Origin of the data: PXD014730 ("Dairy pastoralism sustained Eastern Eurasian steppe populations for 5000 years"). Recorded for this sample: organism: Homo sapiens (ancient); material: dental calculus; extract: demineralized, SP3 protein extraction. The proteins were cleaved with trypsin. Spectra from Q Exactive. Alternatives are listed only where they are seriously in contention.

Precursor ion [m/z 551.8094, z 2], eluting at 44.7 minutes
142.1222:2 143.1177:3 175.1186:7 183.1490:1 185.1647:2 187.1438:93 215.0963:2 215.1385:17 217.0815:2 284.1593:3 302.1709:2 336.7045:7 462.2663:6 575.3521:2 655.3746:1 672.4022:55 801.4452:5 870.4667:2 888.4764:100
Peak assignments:
ion	m/z
y8	888.4764
a2	187.1438
y6	672.4022
b2	215.1385
y6++	336.7045
y1	175.1186
y4	462.2663
y7	801.4452
b3-H2O	284.1593
b3	302.1709
int. SE	217.0815
y5	575.3521
y8-H2O	870.4667
y6-NH3	655.3746
Candidates:
  TISEPLSVTR (99%)
Mods: none | Molecular formula: C47H83N13O17 | Theoretical neutral mass: 1101.6030 Da | Precursor mass error: +1.1 ppm | Backbone bonds with an ion: 6 of 9 | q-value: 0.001 | Neutral mass: 1101.604 Da